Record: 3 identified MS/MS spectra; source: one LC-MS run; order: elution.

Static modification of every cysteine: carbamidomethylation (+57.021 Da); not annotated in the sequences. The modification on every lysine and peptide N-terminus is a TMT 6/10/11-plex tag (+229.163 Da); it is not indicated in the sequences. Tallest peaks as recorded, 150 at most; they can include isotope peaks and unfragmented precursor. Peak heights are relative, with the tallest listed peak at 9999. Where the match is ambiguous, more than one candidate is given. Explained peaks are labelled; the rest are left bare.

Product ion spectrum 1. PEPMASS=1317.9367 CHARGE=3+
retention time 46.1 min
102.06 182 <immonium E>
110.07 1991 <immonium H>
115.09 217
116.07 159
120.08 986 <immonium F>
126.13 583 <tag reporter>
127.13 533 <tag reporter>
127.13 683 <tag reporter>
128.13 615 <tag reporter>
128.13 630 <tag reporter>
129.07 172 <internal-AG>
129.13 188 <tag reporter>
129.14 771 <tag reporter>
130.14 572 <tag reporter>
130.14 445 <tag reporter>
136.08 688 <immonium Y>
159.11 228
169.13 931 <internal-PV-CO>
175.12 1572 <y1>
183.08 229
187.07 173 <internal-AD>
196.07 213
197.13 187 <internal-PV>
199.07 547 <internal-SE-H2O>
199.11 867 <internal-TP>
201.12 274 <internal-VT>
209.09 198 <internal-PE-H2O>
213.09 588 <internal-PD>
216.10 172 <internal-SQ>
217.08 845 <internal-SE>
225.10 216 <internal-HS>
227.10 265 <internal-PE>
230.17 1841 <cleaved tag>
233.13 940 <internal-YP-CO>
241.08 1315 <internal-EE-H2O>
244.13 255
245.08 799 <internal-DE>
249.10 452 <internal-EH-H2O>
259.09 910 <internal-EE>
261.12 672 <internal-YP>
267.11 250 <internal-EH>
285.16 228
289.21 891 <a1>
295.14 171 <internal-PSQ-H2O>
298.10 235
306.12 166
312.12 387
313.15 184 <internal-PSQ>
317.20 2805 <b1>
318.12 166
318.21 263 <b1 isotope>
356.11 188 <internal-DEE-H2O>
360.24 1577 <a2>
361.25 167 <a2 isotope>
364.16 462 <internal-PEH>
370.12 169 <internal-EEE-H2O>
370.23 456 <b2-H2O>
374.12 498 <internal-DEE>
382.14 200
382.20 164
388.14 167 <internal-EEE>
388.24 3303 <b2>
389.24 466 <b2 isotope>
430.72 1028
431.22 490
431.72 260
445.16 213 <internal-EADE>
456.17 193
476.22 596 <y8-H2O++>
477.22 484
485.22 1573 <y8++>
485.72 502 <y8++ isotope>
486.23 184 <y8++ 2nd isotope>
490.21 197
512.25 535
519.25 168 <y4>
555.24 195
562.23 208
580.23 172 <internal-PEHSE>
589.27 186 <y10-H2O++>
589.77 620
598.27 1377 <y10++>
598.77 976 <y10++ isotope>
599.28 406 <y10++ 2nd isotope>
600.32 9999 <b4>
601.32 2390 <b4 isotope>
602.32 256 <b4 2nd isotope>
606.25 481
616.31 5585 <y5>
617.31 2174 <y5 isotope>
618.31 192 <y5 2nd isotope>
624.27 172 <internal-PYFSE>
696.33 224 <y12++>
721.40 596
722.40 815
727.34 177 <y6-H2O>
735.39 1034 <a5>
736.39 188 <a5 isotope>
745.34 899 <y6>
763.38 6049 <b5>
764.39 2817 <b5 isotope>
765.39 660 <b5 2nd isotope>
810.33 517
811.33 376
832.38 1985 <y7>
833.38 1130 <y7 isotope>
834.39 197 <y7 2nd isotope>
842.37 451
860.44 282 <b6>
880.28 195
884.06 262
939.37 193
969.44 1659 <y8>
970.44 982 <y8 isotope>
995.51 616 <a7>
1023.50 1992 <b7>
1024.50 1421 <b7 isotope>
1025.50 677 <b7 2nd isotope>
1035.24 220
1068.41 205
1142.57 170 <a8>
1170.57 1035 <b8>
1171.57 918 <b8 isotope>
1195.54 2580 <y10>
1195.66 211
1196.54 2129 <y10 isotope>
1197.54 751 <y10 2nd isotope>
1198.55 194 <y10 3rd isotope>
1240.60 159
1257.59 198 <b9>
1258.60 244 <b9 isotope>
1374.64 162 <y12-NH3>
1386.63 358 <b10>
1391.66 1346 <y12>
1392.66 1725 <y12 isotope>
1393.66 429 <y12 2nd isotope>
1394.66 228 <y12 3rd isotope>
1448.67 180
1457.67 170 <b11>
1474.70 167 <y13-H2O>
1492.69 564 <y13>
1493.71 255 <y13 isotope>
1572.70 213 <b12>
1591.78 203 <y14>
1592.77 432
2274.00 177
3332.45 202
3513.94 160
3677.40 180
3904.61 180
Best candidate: SAPDYPYFSEADEEEAGSSVVTPVPEHSEPSQER
Est. probability: 0.99
Precursor error: +1.9 ppm; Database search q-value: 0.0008; Species: Mus musculus

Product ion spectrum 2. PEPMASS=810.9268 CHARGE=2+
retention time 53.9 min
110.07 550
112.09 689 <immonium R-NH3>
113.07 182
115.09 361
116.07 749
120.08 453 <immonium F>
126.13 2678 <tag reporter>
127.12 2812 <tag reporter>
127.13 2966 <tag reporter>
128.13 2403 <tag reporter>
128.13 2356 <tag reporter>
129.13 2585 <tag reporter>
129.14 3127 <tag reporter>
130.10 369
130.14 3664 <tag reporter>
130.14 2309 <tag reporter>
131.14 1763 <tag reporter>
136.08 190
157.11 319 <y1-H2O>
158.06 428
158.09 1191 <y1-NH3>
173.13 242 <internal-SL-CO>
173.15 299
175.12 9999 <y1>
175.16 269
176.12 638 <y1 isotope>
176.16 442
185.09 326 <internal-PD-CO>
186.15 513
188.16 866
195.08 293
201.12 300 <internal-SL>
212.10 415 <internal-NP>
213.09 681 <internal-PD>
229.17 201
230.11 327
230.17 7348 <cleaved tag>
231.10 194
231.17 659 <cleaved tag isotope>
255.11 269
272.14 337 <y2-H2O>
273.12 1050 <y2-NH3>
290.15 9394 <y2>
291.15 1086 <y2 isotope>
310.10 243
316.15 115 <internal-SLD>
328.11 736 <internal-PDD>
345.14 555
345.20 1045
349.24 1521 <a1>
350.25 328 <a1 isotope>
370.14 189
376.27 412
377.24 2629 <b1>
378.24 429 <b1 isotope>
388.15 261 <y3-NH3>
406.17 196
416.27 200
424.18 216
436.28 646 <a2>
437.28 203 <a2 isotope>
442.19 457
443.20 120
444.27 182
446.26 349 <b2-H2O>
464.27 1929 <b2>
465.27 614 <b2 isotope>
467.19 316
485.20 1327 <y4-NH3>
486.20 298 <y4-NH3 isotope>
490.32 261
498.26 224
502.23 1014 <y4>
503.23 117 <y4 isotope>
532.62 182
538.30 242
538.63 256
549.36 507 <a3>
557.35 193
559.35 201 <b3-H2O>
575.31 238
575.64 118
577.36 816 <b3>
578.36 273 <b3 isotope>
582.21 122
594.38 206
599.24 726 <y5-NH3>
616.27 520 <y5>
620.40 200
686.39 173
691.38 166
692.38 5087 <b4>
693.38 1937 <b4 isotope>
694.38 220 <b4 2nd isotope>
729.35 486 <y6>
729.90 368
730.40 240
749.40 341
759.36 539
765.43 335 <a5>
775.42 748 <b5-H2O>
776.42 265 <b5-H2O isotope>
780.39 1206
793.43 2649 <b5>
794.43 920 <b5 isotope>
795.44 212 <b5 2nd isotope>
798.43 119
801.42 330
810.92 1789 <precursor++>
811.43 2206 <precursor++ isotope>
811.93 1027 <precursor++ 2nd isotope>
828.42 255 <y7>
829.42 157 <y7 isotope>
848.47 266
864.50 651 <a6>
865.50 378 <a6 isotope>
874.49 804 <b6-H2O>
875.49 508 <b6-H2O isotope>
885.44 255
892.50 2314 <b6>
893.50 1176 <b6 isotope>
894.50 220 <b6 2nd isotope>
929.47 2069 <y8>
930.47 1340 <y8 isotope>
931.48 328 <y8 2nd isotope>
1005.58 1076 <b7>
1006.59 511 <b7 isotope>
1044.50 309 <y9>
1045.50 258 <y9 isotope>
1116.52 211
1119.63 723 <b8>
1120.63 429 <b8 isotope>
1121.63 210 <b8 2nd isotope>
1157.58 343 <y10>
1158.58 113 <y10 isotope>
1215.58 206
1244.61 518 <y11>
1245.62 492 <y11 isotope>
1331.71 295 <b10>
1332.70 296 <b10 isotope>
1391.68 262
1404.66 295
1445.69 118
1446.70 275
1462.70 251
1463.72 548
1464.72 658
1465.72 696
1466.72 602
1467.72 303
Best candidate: FSLDTVINPDDR
Est. probability: 0.99
Precursor error: +2.0 ppm; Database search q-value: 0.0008; Species: Mus musculus

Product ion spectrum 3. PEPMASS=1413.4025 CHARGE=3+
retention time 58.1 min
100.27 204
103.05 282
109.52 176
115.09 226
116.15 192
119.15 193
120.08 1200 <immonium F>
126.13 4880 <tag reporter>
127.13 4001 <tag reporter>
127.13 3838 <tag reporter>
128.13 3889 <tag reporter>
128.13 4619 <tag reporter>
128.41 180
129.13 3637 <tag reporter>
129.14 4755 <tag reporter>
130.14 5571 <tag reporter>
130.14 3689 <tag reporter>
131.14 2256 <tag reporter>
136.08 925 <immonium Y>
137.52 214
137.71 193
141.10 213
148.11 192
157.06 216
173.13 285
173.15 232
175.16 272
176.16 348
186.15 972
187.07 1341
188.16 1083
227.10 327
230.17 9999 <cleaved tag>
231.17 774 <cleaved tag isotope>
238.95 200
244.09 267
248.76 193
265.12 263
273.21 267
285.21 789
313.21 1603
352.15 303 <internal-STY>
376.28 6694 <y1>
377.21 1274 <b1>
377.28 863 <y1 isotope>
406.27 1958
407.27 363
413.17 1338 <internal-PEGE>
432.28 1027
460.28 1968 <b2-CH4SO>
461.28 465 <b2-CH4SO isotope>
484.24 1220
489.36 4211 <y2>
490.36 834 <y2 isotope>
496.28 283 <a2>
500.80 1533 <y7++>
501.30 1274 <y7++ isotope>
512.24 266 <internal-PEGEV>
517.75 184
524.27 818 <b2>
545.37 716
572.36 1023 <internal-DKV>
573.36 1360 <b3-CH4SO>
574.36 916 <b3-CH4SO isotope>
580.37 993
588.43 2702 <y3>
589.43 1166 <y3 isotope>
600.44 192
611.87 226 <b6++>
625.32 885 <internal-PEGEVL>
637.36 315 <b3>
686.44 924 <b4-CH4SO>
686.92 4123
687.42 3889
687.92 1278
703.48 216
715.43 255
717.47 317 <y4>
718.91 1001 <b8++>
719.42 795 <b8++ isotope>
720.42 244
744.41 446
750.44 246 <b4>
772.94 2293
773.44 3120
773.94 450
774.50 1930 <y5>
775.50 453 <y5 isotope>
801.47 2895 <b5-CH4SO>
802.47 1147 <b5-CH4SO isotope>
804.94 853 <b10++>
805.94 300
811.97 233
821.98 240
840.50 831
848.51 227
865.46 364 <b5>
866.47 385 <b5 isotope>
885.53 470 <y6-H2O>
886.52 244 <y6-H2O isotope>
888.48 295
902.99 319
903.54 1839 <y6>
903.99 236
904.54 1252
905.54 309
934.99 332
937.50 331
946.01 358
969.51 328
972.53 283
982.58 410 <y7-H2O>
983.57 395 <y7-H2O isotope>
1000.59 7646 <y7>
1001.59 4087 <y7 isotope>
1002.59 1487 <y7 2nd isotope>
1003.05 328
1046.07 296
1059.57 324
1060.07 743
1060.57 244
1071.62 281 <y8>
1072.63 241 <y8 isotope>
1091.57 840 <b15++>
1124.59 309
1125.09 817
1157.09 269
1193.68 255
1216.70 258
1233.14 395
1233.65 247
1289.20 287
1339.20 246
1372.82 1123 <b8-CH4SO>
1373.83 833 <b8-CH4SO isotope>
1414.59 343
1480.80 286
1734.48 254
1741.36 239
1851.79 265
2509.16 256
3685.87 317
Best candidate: M(+15.99)FIIDKVDGDVCSLNEFSITGSTYAPEGEVLK
Est. probability: 0.99
Precursor error: +1.7 ppm; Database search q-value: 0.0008; Species: Mus musculus

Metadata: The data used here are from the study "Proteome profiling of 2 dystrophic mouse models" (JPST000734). Taxon: Mus musculus. The sample: strain: C57BL/6 background; material: tibialis anterior muscle; health: mixed: healthy and Duchenne muscular dystrophy models; time: 80 weeks of age; multiplexed genotypes: wild type, mdx, mdx52 (3 mice each); fraction: IEF fraction 10. Cleaved with trypsin. Measured on Q Exactive (HCD).